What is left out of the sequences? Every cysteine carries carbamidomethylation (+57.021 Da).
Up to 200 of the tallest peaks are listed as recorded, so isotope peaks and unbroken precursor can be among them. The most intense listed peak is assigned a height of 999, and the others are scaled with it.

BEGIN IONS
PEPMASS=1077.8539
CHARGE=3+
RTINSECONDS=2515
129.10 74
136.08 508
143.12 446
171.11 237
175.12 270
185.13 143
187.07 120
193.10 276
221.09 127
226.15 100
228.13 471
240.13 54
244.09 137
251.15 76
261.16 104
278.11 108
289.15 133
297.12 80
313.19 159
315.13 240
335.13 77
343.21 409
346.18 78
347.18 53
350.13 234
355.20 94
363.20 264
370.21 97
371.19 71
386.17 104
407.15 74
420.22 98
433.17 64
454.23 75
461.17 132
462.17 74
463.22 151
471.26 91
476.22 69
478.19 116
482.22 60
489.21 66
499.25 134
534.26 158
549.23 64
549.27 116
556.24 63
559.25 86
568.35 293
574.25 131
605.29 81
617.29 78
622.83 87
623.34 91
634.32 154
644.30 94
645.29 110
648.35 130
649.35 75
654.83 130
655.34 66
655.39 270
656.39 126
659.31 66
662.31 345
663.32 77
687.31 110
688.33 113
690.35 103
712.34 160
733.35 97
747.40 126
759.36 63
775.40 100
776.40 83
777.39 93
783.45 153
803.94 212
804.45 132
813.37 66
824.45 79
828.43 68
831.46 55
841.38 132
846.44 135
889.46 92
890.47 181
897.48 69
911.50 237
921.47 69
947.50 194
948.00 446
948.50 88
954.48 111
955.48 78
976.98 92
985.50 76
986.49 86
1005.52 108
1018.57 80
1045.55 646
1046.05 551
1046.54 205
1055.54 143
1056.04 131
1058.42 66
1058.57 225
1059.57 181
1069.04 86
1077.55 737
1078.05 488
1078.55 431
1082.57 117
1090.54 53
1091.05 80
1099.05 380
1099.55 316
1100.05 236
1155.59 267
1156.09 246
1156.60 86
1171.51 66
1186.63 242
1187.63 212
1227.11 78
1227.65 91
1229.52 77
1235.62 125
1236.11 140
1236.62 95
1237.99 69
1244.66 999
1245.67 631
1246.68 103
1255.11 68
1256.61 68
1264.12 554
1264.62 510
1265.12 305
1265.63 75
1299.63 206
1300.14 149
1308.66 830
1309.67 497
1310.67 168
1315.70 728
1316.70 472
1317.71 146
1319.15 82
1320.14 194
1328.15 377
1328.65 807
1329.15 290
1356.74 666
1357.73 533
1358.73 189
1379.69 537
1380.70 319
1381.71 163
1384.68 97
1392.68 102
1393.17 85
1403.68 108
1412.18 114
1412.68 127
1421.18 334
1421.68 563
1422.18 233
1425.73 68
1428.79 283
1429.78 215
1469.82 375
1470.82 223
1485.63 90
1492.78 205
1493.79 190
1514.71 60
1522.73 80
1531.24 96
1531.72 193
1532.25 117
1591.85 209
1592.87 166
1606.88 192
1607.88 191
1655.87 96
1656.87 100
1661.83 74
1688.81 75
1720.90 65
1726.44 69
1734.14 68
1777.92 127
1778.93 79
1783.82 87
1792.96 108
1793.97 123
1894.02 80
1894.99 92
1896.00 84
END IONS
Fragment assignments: 1328.65 is y25++ isotope | 1356.74 is y12 | 1421.68 is y27++ isotope | 1264.12 is y23++ | 1357.73 is y12 isotope | 1264.62 is y23++ isotope | 136.08 is Imm-Y | 228.13 is b3 | 143.12 is a2 | 343.21 is y3 | 1099.05 is y20++ | 1328.15 is y25++ | 1469.82 is y13 | 1421.18 is y27++ | 1099.55 is y20++ isotope | 1265.12 is y23++ 2nd isotope | 568.35 is y5 | 1329.15 is y25++ 2nd isotope | 655.39 is y6 | 175.12 is y1 | 1155.59 is y21++ | 1156.09 is y21++ isotope | 1186.63 is y10 | 315.13 is internal GQ(+0.98)GA | 171.11 is b2 | 911.50 is y8 | 1100.05 is y20++ 2nd isotope | 350.13 is internal YGQ(+0.98) | 1422.18 is y27++ 2nd isotope | 1058.57 is y9 | 1470.82 is y13 isotope | 803.94 is y14++ | 1187.63 is y10 isotope | 1299.63 is y24++ | 947.50 is y17++ | 1606.88 is y14 | 1607.88 is y14 isotope | 1358.73 is y12 2nd isotope | 1059.57 is y9 isotope | 313.19 is internal SPK | 783.45 is y7 | 1055.54 is y19++ | 244.09 is internal GQ(+0.98)G | 804.45 is y14++ isotope | 1056.04 is y19++ isotope | 1412.68 is y27-H2O++ isotope | 656.39 is y6 isotope | 1793.97 is y16 isotope | 1412.18 is y27-H2O++ | 687.31 is b8-H2O | 278.11 is internal GYG | 1792.96 is y16 | 1392.68 is y26++ | 559.25 is b6-H2O | 1393.17 is y26++ isotope | 1319.15 is y25-H2O++ | 1091.05 is y20-NH3++ isotope | 1265.63 is y23++ 3rd isotope | 407.15 is internal GYGQ(+0.98) | 1255.11 is y23-H2O++ | 1090.54 is y20-NH3++
Top candidate: GIGYGQ(+0.98)GAGCLSTDTGEHLGLQFQQSPKPAR (98%)
Precursor error: -0.5 ppm
Intensity explained: 41%
Bonds covered: 23 of 30
Protein: Cysteine and glycine-rich protein 3 (CSRP3, P50461)
Position in protein: 70-100
Observed mass: 3230.540 Da
Order not shown by the fragments: G1-I2, G9-C10, T13-D14, G16-E17, G20-L21, P27-K28, P29-A30

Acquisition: organism=Homo sapiens. The sample: clinical group: histologically normal; time: fetal; material: heart; extract: basic reversed-phase peptide fractionation; method: basic reversed-phase fractionation, LTQ Orbitrap Elite; fraction: 04. The digestion used trypsin. How were the ions fragmented? By HCD.